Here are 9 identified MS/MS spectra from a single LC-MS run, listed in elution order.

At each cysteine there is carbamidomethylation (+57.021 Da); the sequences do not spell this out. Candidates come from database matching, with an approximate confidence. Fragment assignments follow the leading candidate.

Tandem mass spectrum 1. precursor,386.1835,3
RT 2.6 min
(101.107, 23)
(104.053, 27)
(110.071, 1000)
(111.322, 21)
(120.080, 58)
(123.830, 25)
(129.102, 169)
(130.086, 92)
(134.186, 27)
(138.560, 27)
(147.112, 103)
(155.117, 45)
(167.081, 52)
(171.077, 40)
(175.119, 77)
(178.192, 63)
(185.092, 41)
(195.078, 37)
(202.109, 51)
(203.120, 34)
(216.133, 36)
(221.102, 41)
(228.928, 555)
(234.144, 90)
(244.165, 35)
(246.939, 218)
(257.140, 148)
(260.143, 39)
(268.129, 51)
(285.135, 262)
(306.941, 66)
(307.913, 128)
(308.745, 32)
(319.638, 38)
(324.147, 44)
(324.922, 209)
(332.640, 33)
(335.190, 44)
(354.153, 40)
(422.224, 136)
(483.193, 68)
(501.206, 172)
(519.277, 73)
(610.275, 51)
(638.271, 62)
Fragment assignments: 147.112 y1 +K, 234.144 y2 +S, 335.190 y3 +T, 422.224 y4 +S, 519.277 y5 +P, 260.143 y5(2+), 285.135 b2 +HF, 501.206 b4 +SE, 638.271 b5 +H, 319.638 b5(2+), 129.102 y1-H2O, 130.086 y1-NH3, 216.133 y2-H2O, 354.153 b3-H2O, 483.193 b4-H2O, 257.140 a2, 610.275 a5, 167.081 internal PS-H2O, 185.092 internal PS, 101.107 immonium K, 110.071 immonium H, 120.080 immonium F
Matches:
  HFSEHPSTSK (99%)
Formula: C50H73N15O17
Calculated mass: 1155.5309 Da
Backbone bonds with an ion: 7 of 9
Neutral mass: 1155.529 Da
Stretches of unproven order: H1-F2, S3-E4

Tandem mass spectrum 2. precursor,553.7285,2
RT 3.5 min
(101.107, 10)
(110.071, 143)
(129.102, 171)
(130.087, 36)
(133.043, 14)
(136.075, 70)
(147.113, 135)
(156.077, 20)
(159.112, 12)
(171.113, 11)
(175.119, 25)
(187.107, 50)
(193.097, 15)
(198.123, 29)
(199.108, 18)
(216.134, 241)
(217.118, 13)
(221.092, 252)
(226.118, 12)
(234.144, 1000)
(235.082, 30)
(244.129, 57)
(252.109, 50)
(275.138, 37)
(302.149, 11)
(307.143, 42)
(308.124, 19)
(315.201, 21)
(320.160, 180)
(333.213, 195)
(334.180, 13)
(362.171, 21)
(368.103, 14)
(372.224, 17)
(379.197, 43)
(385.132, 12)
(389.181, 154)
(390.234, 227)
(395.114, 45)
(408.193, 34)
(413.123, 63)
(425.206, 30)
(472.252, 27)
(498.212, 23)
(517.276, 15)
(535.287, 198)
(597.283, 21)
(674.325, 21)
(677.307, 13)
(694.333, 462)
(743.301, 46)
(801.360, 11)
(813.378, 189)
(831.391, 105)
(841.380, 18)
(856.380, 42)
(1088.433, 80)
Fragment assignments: 175.119 y1 +R, 498.212 y3 +CY, 597.283 y4 +V, 694.333 y5 +P, 831.391 y6 +H, 413.123 b3 +CDH, 677.307 y5-NH3, 395.114 b3-H2O, 133.043 a1, 385.132 a3, 110.071 immonium H, 136.075 immonium Y
Matches:
  CDHPVCYR (99%)
Formula: C45H67N15O14S2
Calculated mass: 1105.4433 Da
Backbone bonds with an ion: 5 of 7
Neutral mass: 1105.442 Da
Stretches of unproven order: C1-D2, C6-Y7

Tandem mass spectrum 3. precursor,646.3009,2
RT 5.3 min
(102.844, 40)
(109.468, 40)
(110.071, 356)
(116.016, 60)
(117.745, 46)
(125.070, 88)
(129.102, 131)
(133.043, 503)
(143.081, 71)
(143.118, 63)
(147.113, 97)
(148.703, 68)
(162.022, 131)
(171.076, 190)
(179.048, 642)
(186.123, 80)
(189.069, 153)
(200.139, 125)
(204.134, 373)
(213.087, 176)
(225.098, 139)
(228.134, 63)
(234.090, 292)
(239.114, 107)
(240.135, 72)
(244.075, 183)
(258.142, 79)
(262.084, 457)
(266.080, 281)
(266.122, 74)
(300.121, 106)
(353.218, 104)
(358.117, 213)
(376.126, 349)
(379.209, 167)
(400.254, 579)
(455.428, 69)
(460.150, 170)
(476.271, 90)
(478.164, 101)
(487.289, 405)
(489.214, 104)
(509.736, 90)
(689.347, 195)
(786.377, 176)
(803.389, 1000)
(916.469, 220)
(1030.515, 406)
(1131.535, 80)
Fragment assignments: 147.113 y1 +K, 204.134 y2 +G, 400.254 y4 +PV, 487.289 y5 +S, 689.347 y7 +SD, 803.389 y8 +N, 916.469 y9 +I, 1030.515 y10 +N, 262.084 b2 +CT, 376.126 b3 +N, 489.214 b4 +I, 129.102 y1-H2O, 186.123 y2-H2O, 786.377 y8-NH3, 244.075 b2-H2O, 358.117 b3-H2O, 133.043 a1, 234.090 a2, 200.139 internal NI-CO, 228.134 internal NI, 300.121 internal DSP
Matches:
  CTNINSDSPVGK (99%)
Formula: C51H86N16O21S
Calculated mass: 1290.5874 Da
Backbone bonds with an ion: 8 of 11
Neutral mass: 1290.587 Da
Stretches of unproven order: C1-T2, S6-D7, P9-V10

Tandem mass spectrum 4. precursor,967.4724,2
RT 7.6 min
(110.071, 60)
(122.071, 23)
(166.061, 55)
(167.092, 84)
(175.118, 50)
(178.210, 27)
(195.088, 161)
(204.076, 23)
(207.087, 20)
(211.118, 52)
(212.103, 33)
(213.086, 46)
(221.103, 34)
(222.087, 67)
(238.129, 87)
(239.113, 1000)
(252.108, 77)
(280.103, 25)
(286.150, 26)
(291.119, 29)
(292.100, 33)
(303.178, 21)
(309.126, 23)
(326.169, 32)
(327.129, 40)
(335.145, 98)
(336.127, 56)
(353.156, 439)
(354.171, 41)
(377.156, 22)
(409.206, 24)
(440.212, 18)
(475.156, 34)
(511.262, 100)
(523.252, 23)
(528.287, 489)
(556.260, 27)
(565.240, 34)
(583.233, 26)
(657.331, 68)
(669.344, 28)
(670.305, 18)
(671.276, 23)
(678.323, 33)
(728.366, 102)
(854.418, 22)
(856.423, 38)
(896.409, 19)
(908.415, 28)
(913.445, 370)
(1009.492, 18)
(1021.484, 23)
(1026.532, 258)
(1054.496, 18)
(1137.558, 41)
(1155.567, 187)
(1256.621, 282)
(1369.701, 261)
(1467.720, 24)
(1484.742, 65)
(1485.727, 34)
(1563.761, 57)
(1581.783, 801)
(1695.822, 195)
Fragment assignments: 175.118 y1 +R, 303.178 y2 +Q, 528.287 y4 +PQ, 657.331 y5 +E, 728.366 y6 +A, 856.423 y7 +Q, 913.445 y8 +G, 1026.532 y9 +L, 1155.567 y10 +E, 1256.621 y11 +T, 1369.701 y12 +L, 1484.742 y13 +D, 1581.783 y14 +P, 1695.822 y15 +N, 239.113 b2 +TH, 353.156 b3 +N, 565.240 b5 +PD, 678.323 b6 +L, 908.415 b8 +TE, 1021.484 b9 +L, 286.150 y2-NH3, 511.262 y4-NH3, 896.409 y8-NH3, 1009.492 y9-NH3, 1137.558 y10-H2O, 1467.720 y13-NH3, 1563.761 y14-H2O, 221.103 b2-H2O, 335.145 b3-H2O, 336.127 b3-NH3, 211.118 a2, 212.103 internal NP, 213.086 internal PD, 252.108 internal HN, 326.169 internal PDL, 327.129 internal NPD, 440.212 internal NPDL, 556.260 internal PDLTE, 669.344 internal PDLTEL, 110.071 immonium H
Matches:
  THNPDLTELGQAEPQQR (99%)
Formula: C80H128N26O30
Calculated mass: 1932.9290 Da
Backbone bonds with an ion: 14 of 16
Neutral mass: 1932.930 Da
Stretches of unproven order: T1-H2, P14-Q15

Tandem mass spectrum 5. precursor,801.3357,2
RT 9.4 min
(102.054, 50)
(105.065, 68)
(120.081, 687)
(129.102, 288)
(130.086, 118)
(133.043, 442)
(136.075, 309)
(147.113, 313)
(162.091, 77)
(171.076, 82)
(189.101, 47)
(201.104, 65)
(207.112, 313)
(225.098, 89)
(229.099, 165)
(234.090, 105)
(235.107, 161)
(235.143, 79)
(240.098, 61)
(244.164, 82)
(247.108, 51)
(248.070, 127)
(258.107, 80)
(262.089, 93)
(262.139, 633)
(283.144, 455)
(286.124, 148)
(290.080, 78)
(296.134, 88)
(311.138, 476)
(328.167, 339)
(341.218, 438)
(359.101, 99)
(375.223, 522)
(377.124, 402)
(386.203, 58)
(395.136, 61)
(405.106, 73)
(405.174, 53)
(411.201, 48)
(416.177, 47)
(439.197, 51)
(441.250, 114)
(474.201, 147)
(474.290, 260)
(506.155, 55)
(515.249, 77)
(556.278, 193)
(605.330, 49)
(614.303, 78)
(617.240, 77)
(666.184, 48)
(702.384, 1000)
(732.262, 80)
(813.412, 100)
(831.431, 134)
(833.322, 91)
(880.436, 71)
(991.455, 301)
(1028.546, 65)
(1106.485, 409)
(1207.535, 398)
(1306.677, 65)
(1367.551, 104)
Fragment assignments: 147.113 y1 +K, 262.139 y2 +D, 375.223 y3 +I, 474.290 y4 +V, 605.330 y5 +M, 702.384 y6 +P, 831.431 y7 +E, 991.455 y8 +C, 1106.485 y9 +D, 1207.535 y10 +T, 1367.551 y11 +C, 235.107 b2 +FS, 395.136 b3 +C, 129.102 y1-H2O, 130.086 y1-NH3, 813.412 y7-H2O, 377.124 b3-H2O, 207.112 a2, 201.104 internal PM-CO, 229.099 internal PM, 248.070 internal SC, 290.080 internal CE, 328.167 internal PMV, 405.106 internal DCE, 441.250 internal PMVI, 506.155 internal TDCE, 556.278 internal PMVID, 102.054 immonium E, 120.081 immonium F, 133.043 immonium C(cam)
Matches:
  FSCTDCEPMVIDK (99%)
Formula: C66H104N16O24S3
Calculated mass: 1600.6572 Da
Backbone bonds with an ion: 11 of 12
Neutral mass: 1600.657 Da
Stretches of unproven order: F1-S2

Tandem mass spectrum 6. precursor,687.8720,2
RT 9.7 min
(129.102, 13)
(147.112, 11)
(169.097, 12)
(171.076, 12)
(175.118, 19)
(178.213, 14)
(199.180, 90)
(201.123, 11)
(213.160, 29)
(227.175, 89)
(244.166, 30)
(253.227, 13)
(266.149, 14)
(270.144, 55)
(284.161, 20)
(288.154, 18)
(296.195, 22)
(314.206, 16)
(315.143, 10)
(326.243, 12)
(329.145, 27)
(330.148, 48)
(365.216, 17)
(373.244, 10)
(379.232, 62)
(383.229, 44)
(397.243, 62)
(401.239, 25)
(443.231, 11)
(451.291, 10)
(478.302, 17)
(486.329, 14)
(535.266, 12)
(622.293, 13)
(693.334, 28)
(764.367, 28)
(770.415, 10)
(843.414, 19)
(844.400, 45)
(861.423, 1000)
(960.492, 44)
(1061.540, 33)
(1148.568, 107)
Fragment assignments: 175.118 y1 +R, 535.266 y4 +SCL, 622.293 y5 +S, 693.334 y6 +A, 764.367 y7 +A, 861.423 y8 +P, 960.492 y9 +V, 1061.540 y10 +T, 1148.568 y11 +S, 227.175 b2 +LL, 314.206 b3 +S, 843.414 y8-H2O, 844.400 y8-NH3, 296.195 b3-H2O, 397.243 b4-H2O, 199.180 a2, 169.097 internal PA, 201.123 internal LS, 270.144 internal STV-H2O, 288.154 internal STV, 401.239 internal LSTV
Matches:
  LLSTVPAASSCLR (99%)
Formula: C58H103N17O19S
Calculated mass: 1373.7337 Da
Backbone bonds with an ion: 9 of 12
Neutral mass: 1373.729 Da
Stretches of unproven order: S10-L12

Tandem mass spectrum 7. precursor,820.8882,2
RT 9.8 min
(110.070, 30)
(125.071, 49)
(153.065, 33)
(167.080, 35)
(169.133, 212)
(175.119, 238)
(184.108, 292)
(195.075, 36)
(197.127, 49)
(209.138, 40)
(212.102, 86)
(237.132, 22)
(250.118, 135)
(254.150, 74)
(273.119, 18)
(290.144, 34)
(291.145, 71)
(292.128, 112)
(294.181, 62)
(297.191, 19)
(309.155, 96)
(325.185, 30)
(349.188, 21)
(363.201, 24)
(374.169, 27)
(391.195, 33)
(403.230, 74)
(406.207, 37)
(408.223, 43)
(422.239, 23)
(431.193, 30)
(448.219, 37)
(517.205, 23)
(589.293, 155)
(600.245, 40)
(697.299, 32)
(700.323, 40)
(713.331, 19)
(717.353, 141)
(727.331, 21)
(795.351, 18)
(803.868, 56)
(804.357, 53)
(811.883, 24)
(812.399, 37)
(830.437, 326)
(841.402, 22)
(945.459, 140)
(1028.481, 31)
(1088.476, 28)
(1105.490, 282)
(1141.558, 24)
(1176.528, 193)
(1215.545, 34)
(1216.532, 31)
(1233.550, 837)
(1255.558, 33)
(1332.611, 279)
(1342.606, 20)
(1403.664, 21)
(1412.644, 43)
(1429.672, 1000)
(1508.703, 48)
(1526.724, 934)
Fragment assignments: 175.119 y1 +R, 290.144 y2 +D, 403.230 y3 +L, 589.293 y5 +GE, 717.353 y6 +Q, 830.437 y7 +L, 945.459 y8 +D, 1105.490 y9 +C, 1176.528 y10 +A, 1233.550 y11 +G, 1332.611 y12 +V, 1429.672 y13 +P, 1526.724 y14 +P, 212.102 b2 +NP, 309.155 b3 +P, 408.223 b4 +V, 273.119 y2-NH3, 700.323 y6-NH3, 1088.476 y9-NH3, 1215.545 y11-H2O, 1216.532 y11-NH3, 1412.644 y13-NH3, 1508.703 y14-H2O, 195.075 b2-NH3, 291.145 b3-H2O, 292.128 b3-NH3, 391.195 b4-NH3, 448.219 b5-NH3, 184.108 a2, 811.883 precursor-H2O(2+), 169.133 internal PV-CO, 197.127 internal PV, 254.150 internal PVG, 294.181 internal PPV, 325.185 internal PVGA, 422.239 internal PPVGA, 517.205 internal CDLQ, 600.245 internal PVGACD
Matches:
  NPPVGACDLQGELDR (99%)
Formula: C67H109N21O25S
Calculated mass: 1639.7624 Da
Backbone bonds with an ion: 13 of 14
Neutral mass: 1639.762 Da
Stretches of unproven order: G11-E12

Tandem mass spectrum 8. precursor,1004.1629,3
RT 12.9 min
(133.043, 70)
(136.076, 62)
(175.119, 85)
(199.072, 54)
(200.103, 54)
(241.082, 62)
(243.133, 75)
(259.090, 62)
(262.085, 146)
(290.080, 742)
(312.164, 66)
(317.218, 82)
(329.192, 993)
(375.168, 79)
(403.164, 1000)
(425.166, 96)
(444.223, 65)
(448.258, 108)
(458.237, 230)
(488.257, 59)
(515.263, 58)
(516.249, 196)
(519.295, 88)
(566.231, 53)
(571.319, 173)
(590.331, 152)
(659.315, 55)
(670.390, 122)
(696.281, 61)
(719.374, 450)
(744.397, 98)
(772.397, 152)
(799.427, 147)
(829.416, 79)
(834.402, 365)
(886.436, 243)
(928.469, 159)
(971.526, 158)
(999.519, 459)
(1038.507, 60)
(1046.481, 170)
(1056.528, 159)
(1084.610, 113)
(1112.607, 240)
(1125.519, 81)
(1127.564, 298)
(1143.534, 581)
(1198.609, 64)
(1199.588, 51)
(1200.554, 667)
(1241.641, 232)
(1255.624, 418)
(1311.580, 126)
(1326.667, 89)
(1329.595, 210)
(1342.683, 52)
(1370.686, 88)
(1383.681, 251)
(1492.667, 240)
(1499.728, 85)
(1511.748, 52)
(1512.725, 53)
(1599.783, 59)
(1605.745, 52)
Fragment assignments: 175.119 y1 +R, 329.192 y3 +PG, 458.237 y4 +E, 571.319 y5 +L, 670.390 y6 +V, 799.427 y7 +E, 928.469 y8 +E, 1056.528 y9 +Q, 1127.564 y10 +A, 1198.609 y11 +A, 1255.624 y12 +G, 1326.667 y13 +A, 1383.681 y14 +G, 1511.748 y16 +GA, 444.223 b4, 515.263 b5 +A, 659.315 b7 +SG, 772.397 b8 +L, 829.416 b9 +G, 886.436 b10 +G, 999.519 b11 +L, 1112.607 b12 +L, 1241.641 b13 +E, 1370.686 b14 +E, 1499.728 b15 +E, 312.164 y3-NH3, 1038.507 y9-H2O, 834.402 b18-NH3(2+), 744.397 a8, 971.526 a11, 1084.610 a12, 200.103 internal AQ, 241.082 internal EE-H2O, 243.133 internal LE, 259.090 internal EE
Matches:
  RESAASGLGGLLEEEGAGAGAAQEEVLEPGR (99%)
Formula: C124H204N38O49
Calculated mass: 3009.4639 Da
Backbone bonds with an ion: 24 of 30
Neutral mass: 3009.467 Da
Stretches of unproven order: R1-A4, S6-G7, G16-A17, P29-G30

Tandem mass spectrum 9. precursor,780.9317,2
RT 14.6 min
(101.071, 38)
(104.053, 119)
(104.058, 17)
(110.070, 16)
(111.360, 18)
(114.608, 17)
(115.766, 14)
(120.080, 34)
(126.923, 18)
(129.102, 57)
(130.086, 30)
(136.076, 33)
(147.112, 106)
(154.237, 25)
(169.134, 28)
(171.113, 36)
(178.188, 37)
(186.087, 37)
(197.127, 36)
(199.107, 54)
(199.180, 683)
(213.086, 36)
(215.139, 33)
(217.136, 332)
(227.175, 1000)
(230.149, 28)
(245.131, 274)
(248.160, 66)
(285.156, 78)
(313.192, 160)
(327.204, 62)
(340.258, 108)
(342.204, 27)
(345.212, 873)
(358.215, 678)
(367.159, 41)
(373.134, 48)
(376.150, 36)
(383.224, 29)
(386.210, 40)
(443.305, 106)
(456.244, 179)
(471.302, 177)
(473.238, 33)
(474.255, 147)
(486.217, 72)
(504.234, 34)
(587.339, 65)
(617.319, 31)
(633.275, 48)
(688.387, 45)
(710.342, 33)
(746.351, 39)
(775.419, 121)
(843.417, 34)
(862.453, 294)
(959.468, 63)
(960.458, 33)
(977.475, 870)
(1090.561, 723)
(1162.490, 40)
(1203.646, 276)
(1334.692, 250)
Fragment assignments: 147.112 y1 +K, 248.160 y2 +T, 345.212 y3 +P, 474.255 y4 +E, 587.339 y5 +L, 688.387 y6 +T, 775.419 y7 +S, 862.453 y8 +S, 977.475 y9 +D, 1090.561 y10 +I, 1203.646 y11 +L, 1334.692 y12 +M, 227.175 b2 +LL, 358.215 b3 +M, 471.302 b4 +L, 129.102 y1-H2O, 130.086 y1-NH3, 230.149 y2-H2O, 327.204 y3-H2O, 456.244 y4-H2O, 959.468 y9-H2O, 960.458 y9-NH3, 199.180 a2, 443.305 a4, 171.113 internal PT-CO, 197.127 internal TL-H2O, 199.107 internal PT, 215.139 internal TL, 217.136 internal LM-CO, 245.131 internal LM, 342.204 internal LID, 104.053 immonium M
Matches:
  LLMLIDSSTLEPTK (99%)
Formula: C69H121N15O23S
Calculated mass: 1559.8480 Da
Backbone bonds with an ion: 12 of 13
Neutral mass: 1559.849 Da
Stretches of unproven order: none

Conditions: enzyme=trypsin. MS instrument: Orbitrap Fusion Lumos.